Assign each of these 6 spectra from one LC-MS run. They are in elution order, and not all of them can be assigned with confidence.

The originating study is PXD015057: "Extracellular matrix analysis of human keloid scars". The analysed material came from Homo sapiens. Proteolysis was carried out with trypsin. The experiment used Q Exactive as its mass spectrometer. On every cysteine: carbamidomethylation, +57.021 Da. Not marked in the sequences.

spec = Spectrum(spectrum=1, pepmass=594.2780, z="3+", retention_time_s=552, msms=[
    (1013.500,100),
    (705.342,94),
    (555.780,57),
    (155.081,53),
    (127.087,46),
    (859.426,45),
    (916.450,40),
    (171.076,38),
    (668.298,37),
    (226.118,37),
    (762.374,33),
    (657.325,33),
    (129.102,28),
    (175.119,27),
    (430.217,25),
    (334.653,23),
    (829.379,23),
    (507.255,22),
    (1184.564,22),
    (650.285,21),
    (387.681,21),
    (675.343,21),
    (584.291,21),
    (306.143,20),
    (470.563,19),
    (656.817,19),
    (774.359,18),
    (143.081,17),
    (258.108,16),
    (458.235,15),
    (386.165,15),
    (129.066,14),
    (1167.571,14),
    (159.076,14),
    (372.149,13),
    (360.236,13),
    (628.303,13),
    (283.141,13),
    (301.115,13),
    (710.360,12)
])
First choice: GDAGAPGAP(ox)GGKGDAGAPGER
Probability: 0.40
Fragment assignments: 175.119 y1, 226.118 internal GAP, 283.141 internal GAPG, 301.115 b4, 372.149 b5, 458.235 y4, 628.303 y14++, 656.817 y15++, 657.325 y7, 705.342 y16++, 829.379 y9, 1184.564 y13

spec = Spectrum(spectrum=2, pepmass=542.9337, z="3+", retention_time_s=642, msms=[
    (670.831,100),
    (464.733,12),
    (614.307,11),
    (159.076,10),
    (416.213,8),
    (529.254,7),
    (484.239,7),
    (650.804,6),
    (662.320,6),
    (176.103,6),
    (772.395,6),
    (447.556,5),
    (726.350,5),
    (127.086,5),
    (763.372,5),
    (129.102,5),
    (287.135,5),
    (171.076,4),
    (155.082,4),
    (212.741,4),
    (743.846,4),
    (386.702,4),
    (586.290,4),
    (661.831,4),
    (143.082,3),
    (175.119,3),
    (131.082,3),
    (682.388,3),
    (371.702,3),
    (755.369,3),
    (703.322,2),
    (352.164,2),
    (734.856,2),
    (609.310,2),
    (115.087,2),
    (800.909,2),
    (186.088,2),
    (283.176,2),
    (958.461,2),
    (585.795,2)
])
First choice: TGQP(ox)GLEGERGPP(ox)GSR
Probability: 0.70
Fragment assignments: 127.086 internal GP-CO, 131.082 a2, 143.082 internal P(ox)G-CO, 155.082 internal GP, 159.076 b2, 171.076 internal P(ox)G, 175.119 y1, 186.088 internal GQ, 287.135 b3, 371.702 y7++, 447.556 y13+++, 464.733 y9++, 529.254 y10++, 585.795 y11++, 586.290 y6, 614.307 y12++, 661.831 y13-H2O++, 662.320 y13-NH3++, 670.831 y13++, 726.350 y14-NH3++, 734.856 y14++, 763.372 y15++

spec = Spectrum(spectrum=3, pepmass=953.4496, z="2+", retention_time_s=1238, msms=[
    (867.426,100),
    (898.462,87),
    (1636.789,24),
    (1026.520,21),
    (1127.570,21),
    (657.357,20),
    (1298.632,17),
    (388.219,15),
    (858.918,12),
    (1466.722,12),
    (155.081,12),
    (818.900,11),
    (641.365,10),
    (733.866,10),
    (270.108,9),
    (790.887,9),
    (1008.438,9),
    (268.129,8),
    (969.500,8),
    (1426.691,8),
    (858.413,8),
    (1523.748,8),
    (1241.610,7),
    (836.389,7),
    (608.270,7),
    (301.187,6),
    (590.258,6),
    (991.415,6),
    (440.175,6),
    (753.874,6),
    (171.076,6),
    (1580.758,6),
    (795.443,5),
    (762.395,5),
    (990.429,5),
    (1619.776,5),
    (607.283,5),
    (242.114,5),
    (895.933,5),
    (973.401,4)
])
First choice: DGPP(ox)GPAGNTGAPGSP(ox)GVSGPK
Probability: 0.65
Other contenders: DGPP(ox)GPAGNTGAP(ox)GSPGVSGPK (prob. 0.10)
Too few site-determining ions to place the modification firmly.
Fragment assignments (top candidate): 155.081 internal GP, 171.076 internal P(ox)G, 242.114 a3, 268.129 internal GPP(ox), 270.108 b3, 301.187 y3, 388.219 y4, 440.175 b5, 590.258 b7-H2O, 608.270 b7, 657.357 y7, 733.866 y17++, 818.900 y19++, 858.413 y20-H2O++, 858.918 y20-NH3++, 867.426 y20++, 895.933 y21++, 898.462 y10, 969.500 y11, 990.429 b12-H2O, 991.415 b12-NH3, 1008.438 b12, 1026.520 y12, 1127.570 y13, 1241.610 y14, 1298.632 y15, 1466.722 y17, 1523.748 y18, 1619.776 y19-NH3, 1636.789 y19

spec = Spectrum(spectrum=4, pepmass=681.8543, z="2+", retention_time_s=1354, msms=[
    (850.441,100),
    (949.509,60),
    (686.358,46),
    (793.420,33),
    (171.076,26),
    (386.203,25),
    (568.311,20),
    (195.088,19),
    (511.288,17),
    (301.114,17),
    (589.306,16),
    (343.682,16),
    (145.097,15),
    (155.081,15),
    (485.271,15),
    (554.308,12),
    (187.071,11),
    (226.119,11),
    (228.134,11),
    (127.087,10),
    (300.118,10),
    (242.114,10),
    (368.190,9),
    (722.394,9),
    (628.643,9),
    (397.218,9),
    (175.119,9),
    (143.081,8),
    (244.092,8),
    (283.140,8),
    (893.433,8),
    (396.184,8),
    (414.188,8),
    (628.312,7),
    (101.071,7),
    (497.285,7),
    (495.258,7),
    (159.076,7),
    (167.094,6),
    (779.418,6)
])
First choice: GEGGIVGPQGPP(ox)GPK
Probability: 0.65
Fragment assignments: 101.071 immonium Q, 127.087 internal GP-CO, 143.081 internal P(ox)G-CO, 155.081 internal GP, 159.076 a2, 171.076 internal P(ox)G, 187.071 b2, 226.119 internal PQ, 228.134 internal GGI, 244.092 b3, 283.140 internal GPQ, 301.114 b4, 396.184 b5-H2O, 397.218 y8++, 495.258 b6-H2O, 511.288 y5, 568.311 y6, 793.420 y8, 850.441 y9, 949.509 y10

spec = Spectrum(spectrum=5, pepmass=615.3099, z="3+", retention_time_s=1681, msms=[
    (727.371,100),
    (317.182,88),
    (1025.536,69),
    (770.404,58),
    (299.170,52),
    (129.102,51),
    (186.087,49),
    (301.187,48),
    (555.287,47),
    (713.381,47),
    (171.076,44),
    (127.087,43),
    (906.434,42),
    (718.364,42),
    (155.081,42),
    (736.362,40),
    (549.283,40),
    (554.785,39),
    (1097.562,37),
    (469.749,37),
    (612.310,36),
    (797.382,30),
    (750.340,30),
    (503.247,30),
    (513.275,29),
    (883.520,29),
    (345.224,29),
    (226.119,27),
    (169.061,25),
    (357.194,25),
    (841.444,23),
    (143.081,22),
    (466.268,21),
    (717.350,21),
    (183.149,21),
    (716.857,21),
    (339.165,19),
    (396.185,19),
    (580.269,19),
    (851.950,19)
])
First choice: VGP(ox)P(ox)GPAGAP(ox)GPAGPLGEP(ox)GK
Probability: 0.20
Other contenders: VGPP(ox)GP(ox)AGAP(ox)GPAGPLGEP(ox)GK (prob. 0.20)
Too few site-determining ions to place the modification firmly.
Fragment assignments (top candidate): 129.102 a2, 226.119 internal GPA, 299.170 y3-H2O, 317.182 y3, 339.165 internal P(ox)GPA, 357.194 y7++, 396.185 internal P(ox)GPAG, 469.749 y10++, 503.247 y5, 554.785 y12++, 555.287 y12++ isotope, 713.381 y7, 736.362 b9, 770.404 y8, 841.444 y9, 906.434 b11

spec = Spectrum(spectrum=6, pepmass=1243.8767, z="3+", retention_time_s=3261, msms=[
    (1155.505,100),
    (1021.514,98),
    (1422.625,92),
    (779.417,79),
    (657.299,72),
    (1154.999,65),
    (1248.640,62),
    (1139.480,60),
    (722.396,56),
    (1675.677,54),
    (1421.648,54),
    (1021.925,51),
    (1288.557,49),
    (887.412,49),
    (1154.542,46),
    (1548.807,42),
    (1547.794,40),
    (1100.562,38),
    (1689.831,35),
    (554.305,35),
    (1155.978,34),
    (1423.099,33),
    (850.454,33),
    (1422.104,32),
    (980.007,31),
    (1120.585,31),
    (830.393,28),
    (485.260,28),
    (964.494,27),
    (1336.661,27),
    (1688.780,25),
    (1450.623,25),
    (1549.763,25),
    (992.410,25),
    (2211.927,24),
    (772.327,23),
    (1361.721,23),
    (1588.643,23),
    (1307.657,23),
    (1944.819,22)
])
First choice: GPQGHQGPAGPP(ox)GPP(ox)GPP(ox)GPP(ox)GVSGGGYDFGYDGDFYR
Probability: 0.35
Fragment assignments: 485.260 y3, 657.299 y5, 772.327 y6, 830.393 b9, 887.412 b10, 992.410 y8, 1139.480 y9, 1154.542 b13, 1154.999 y22++, 1155.505 y22++ isotope, 1288.557 y25++, 1421.648 b16, 1422.104 y28++, 1450.623 y29++, 1588.643 y14, 1675.677 y15, 1688.780 b19, 1944.819 y18, 2211.927 y21